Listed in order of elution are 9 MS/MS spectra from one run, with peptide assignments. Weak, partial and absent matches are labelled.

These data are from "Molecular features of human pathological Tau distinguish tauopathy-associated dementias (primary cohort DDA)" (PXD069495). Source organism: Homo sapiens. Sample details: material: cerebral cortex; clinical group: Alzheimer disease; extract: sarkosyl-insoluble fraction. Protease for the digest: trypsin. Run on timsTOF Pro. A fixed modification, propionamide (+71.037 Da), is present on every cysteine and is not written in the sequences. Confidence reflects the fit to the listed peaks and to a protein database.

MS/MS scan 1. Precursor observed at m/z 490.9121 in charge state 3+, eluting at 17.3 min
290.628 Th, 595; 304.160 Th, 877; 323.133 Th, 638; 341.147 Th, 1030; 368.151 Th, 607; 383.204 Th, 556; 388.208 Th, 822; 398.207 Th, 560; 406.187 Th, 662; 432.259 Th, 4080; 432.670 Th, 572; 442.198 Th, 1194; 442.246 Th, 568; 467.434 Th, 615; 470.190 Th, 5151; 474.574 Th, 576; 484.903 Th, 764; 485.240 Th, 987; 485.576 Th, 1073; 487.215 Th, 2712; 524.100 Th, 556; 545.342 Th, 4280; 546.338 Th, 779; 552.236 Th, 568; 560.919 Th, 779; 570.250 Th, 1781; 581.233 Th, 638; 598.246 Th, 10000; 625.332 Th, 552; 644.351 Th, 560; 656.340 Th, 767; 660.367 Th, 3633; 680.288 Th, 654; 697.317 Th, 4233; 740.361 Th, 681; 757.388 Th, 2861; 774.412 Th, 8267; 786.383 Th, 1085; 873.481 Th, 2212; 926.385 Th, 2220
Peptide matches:
1. QT[-18.0106]EEQVNDLKER: 50%
2. QTE[-18.0106]EQVNDLKER: 25%
3. QTEE[-18.0106]QVNDLKER: 15%
Species: Homo sapiens
What each peak is, assuming the first: 304.160 is y2 +ER; 432.259 is y3 +K; 545.342 is y4 +L; 660.367 is y5 +D; 774.412 is y6 +N; 873.481 is y7 +V; 341.147 is b3 +QT[-18.0106]E; 470.190 is b4 +E; 598.246 is b5 +Q; 697.317 is b6 +V; 926.385 is b8 +ND; 757.388 is y6-NH3; 323.133 is b3-H2O; 680.288 is b6-NH3; 442.198 is a4; 570.250 is a5; 484.903 is parent-H2O+++; 485.240 is parent-NH3+++; 485.576 is parent-NH3+++ iso1

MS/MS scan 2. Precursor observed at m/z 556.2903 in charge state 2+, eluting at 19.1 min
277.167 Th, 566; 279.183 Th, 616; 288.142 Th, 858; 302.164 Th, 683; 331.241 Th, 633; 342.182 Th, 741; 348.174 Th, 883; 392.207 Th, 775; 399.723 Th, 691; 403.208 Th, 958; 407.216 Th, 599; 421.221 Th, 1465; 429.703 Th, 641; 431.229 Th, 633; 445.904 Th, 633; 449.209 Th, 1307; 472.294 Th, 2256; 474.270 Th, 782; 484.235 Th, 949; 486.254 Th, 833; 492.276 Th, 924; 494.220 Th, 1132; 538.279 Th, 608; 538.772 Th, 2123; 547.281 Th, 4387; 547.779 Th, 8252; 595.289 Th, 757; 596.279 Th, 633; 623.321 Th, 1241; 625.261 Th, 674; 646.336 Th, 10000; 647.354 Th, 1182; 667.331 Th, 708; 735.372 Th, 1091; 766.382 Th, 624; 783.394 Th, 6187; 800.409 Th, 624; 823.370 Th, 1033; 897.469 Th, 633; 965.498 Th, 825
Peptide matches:
1. QSLHCLSPR: 55%
2. none of these: 45%
What each peak is: 472.294 is y4; 646.336 is y5 +C; 783.394 is y6 +H; 392.207 is y6++; 342.182 is y3-NH3; 766.382 is y6-NH3; 965.498 is y8-H2O; 449.209 is b4-NH3; 735.372 is b6-H2O; 823.370 is b7-NH3; 547.281 is parent-H2O++; 547.779 is parent-NH3++; 538.279 is internal LHCL

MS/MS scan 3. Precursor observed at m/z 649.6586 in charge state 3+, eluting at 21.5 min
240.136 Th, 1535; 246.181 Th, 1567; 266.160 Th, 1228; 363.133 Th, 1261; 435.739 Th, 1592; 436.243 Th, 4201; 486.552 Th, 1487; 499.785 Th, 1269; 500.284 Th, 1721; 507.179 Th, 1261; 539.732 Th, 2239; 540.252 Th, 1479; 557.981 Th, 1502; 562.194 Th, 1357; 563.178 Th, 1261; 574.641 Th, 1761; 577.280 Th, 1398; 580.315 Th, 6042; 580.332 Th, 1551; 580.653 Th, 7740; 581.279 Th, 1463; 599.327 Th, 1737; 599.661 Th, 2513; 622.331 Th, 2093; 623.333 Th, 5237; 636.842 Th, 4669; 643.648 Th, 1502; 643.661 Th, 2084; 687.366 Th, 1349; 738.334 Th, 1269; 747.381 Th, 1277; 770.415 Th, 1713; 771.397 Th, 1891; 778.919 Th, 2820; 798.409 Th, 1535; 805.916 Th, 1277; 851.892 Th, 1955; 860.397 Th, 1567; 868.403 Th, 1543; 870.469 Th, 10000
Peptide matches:
1. WWYEKLINMTYCPK selected as M+1: 30%
2. VDHDTIIDATKCGNFAR: 10%
3. none of these: 60%
What each peak is, assuming the first: 581.279 is y4; 577.280 is y9++; 851.892 is b12++; 643.648 is parent-NH3+++

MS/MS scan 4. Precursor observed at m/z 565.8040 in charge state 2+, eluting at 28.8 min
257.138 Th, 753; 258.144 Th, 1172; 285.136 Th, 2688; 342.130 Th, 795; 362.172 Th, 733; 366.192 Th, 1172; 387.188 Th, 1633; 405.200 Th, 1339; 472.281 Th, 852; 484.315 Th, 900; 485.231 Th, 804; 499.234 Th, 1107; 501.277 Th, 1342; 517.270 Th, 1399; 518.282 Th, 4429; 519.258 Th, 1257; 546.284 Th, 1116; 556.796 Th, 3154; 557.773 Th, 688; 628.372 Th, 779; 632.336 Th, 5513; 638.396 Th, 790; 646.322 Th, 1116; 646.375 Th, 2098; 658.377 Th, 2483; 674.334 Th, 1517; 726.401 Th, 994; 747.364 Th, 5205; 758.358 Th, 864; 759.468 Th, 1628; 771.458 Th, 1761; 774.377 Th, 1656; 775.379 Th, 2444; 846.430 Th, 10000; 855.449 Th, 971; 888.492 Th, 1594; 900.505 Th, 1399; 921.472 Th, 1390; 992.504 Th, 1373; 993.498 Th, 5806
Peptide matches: none found

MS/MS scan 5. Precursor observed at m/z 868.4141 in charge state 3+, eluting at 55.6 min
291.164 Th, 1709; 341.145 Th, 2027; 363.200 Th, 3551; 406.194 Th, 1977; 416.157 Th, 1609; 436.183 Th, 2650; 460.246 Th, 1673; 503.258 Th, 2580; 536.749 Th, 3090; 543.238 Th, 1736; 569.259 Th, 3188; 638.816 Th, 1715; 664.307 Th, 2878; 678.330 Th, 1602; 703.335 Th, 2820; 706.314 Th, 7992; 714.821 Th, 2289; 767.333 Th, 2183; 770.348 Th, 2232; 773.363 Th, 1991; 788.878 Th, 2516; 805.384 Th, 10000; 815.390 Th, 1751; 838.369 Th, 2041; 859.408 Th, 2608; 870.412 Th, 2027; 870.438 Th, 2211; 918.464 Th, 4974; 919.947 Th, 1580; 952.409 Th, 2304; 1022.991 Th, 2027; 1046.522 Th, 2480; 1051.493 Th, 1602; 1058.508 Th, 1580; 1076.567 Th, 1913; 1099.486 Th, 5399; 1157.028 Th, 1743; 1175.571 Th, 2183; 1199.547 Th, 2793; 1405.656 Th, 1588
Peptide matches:
1. GIDSEGHAANFVETEQIVHYN[+0.9840]GSK: 98%
Mass error: +10.3 ppm
Explained intensity: 65%
Species: Homo sapiens
What each peak is: 291.164 is y3 +GSK; 406.194 is y4 +N[+0.9840]; 569.259 is y5 +Y; 706.314 is y6 +H; 805.384 is y7 +V; 918.464 is y8 +I; 1046.522 is y9 +Q; 1175.571 is y10 +E; 638.816 is y11++ +T; 1405.656 is y12 +E; 703.335 is y12++; 1022.991 is y18++; 1051.493 is y19++ +G; 773.363 is y21+++ +SE; 767.333 is b8; 838.369 is b9 +A; 952.409 is b10 +N; 1099.486 is b11 +F; 664.307 is b13++ +VE; 714.821 is b14++ +T; 1157.028 is b21++; 770.348 is b15-H2O++; 416.157 is internal HYN[+0.9840]

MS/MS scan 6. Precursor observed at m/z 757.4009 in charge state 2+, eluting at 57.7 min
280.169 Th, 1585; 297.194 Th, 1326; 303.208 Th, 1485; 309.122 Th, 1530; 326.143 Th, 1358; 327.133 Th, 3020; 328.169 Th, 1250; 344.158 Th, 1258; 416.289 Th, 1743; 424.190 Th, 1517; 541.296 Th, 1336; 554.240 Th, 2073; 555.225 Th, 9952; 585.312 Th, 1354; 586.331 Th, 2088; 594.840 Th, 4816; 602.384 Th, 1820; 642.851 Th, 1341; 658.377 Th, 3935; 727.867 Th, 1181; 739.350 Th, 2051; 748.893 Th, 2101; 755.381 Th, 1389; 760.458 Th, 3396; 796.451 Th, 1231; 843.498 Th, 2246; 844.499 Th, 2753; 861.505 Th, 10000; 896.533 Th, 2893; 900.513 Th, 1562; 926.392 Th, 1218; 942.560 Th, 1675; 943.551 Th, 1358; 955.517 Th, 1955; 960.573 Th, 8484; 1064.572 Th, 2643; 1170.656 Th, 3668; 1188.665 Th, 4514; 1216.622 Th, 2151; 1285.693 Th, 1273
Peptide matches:
1. T[-18.0106]QNPMVTGTSVLGVK: 80%
2. none of these: 20%
What each peak is: 303.208 is y3 +GVK; 416.289 is y4 +L; 602.384 is y6 +SV; 760.458 is y8 +GT; 861.505 is y9 +T; 960.573 is y10 +V; 1188.665 is y12 +PM; 594.840 is y12++; 326.143 is b3 +T[-18.0106]QN; 554.240 is b5 +PM; 843.498 is y9-H2O; 942.560 is y10-H2O; 943.551 is y10-NH3; 1170.656 is y12-H2O; 586.331 is y12-NH3++; 1285.693 is y13-NH3; 642.851 is y13-H2O++; 309.122 is b3-NH3; 748.893 is parent-NH3++; 328.169 is internal PMV

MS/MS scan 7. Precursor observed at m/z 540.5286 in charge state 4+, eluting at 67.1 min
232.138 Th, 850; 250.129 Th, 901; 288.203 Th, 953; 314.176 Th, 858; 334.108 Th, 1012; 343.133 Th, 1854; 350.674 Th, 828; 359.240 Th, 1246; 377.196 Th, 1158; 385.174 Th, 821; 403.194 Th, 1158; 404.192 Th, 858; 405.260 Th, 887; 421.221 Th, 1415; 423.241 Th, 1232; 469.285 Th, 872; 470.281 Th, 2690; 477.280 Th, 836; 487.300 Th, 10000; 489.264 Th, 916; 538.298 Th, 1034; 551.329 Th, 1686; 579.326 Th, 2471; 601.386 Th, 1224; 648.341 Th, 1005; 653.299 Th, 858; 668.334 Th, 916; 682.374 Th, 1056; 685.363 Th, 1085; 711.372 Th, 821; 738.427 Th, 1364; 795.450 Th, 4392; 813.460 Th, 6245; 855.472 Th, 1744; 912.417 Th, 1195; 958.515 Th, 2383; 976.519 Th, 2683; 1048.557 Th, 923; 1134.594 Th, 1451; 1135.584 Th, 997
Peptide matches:
1. KHEALMSDLSAYGS[-18.0106]SIQALR: 20%
2. KHEALMSDLSAYGSS[-18.0106]IQALR: 20%
3. none of these: 60%
What each peak is, assuming the first: 288.203 is y2 +LR; 359.240 is y3 +A; 487.300 is y4 +Q; 813.460 is y8; 976.519 is y9 +Y; 1134.594 is y11 +SA; 579.326 is b5; 912.417 is b8 +MSD; 738.427 is y7-H2O; 795.450 is y8-H2O; 958.515 is y9-H2O; 377.196 is b3-H2O; 551.329 is a5; 334.108 is internal MSD

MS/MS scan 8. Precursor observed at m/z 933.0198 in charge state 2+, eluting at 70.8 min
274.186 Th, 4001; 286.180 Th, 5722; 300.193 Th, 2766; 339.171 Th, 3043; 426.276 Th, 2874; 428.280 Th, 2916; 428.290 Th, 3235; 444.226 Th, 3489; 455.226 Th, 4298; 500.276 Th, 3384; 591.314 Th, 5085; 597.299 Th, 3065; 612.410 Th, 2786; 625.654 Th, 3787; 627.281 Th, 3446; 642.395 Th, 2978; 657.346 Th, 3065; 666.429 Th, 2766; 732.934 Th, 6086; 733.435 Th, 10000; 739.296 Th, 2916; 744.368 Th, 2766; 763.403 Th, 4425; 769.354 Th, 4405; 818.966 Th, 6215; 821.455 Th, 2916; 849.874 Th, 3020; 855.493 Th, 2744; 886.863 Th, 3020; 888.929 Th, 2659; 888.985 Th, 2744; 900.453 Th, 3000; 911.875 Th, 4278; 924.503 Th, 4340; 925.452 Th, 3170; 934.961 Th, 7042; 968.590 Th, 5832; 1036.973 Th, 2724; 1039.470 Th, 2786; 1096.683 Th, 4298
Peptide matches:
1. TGAGNPVGDKLNVITVGPR: 90%
Mass error: +4.5 ppm
Explained intensity: 28%
Species: Homo sapiens
What each peak is: 642.395 is y6; 855.493 is y8 +NV; 968.590 is y9 +L; 1096.683 is y10 +K; 732.934 is y14++; 597.299 is b7; 769.354 is b9 +GD; 924.503 is parent-NH3++; 733.435 is y14++ iso1

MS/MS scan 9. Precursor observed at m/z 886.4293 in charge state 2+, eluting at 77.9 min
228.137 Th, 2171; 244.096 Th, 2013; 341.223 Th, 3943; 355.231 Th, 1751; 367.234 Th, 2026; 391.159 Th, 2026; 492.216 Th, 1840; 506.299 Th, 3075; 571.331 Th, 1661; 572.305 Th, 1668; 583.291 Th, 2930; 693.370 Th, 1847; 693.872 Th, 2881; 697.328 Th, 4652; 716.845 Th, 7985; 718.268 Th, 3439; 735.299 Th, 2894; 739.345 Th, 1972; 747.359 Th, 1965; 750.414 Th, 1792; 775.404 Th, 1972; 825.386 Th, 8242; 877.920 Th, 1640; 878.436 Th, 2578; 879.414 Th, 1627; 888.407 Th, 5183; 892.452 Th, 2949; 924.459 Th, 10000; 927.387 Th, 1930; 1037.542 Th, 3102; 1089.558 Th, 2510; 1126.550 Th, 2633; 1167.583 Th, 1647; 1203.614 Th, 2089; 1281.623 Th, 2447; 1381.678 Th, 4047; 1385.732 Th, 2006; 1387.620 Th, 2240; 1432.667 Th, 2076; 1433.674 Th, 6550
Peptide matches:
1. DAGFTNELVQNYWSK: 99%
Mass error: +12.8 ppm
Explained intensity: 38%
Species: Homo sapiens
What each peak is: 583.291 is y4; 697.328 is y5 +N; 825.386 is y6 +Q; 924.459 is y7 +V; 1037.542 is y8 +L; 1381.678 is y11 +TNE; 244.096 is b3 +DAG; 391.159 is b4 +F; 492.216 is b5 +T; 735.299 is b7 +NE; 718.268 is b7-NH3; 877.920 is parent-NH3++